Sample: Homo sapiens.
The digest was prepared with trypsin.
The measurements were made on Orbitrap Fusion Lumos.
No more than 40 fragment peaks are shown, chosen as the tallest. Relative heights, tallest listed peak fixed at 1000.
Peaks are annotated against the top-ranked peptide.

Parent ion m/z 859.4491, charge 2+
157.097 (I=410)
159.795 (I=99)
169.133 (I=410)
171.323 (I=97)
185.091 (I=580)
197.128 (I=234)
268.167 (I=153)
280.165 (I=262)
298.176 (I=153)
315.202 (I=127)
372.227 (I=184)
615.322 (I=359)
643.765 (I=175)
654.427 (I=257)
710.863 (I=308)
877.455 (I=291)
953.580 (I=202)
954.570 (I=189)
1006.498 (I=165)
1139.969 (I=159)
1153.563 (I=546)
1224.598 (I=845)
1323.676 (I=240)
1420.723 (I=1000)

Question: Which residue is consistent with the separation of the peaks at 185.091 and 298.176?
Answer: A gap of 113.085 fits leucine or isoleucine (L/I), residue mass 113.084.

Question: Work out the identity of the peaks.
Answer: 315.202 [y3 +PAK], 372.227 [y4 +G], 615.322 [y6 +GW], 877.455 [y8 +YV], 1006.498 [y9 +E], 1153.563 [y10 +F], 1224.598 [y11 +A], 1323.676 [y12 +V], 1420.723 [y13 +P], 710.863 [y13²⁺], 185.091 [b2 +SP], 298.176 [b3 +L], 280.165 [b3-H2O], 157.097 [a2], 169.133 [int(PV-CO)], 197.128 [int(PV)], 268.167 [int(PVA)]

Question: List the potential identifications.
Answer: SPLPVAFEYVGWGPAK, probability 0.99

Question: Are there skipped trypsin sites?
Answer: Zero.

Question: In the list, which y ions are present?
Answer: y3, y4, y6, y8, y9, y10, y11, y12 and y13.

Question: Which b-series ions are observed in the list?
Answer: b2 and b3.